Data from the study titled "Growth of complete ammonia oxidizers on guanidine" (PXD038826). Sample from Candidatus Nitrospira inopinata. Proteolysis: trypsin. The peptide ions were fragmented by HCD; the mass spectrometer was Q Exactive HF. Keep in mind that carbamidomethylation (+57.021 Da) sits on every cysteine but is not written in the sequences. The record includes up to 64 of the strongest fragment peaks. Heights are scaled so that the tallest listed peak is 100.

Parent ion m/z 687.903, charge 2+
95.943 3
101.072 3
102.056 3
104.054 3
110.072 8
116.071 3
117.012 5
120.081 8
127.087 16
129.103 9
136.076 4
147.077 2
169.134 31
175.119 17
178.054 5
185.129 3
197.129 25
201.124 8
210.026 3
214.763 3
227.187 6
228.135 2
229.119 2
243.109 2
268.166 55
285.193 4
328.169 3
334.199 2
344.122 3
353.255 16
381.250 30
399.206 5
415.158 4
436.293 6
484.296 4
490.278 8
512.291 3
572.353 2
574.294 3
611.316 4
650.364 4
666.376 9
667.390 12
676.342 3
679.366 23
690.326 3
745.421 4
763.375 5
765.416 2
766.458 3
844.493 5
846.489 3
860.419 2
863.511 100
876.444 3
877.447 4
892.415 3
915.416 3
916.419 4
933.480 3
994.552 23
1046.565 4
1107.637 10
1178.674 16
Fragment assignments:
| m/z | ion |
|---|---|
| 175.119 | y(1) |
| 667.390 | y(6) |
| 334.199 | y(6)++ |
| 766.458 | y(7) |
| 863.511 | y(8) |
| 994.552 | y(9) |
| 1107.637 | y(10) |
| 1178.674 | y(11) |
| 197.129 | b(2) |
| 268.166 | b(3) |
| 381.250 | b(4) |
| 512.291 | b(5) |
| 650.364 | y(6)-NH3 |
| 846.489 | y(8)-NH3 |
| 169.134 | a(2) |
| 353.255 | a(4) |
| 484.296 | a(5) |
| 185.129 | AL internal |
| 328.169 | MPV internal |
| 104.054 | imm(M) |
ID: PVALMPVPANPLR
Assignment confidence: confident, 99%
Modifications: none; Formula: C63H107N17O15S; Theoretical neutral mass: 1373.7853 Da; Share of listed intensity explained: 63%; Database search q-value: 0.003; Protein: Uncharacterized protein (NITINOP_1581, A0A0S4KQ46); Position in protein: 264-276; Species: Candidatus Nitrospira; Peptide ends: one end was not made by the enzyme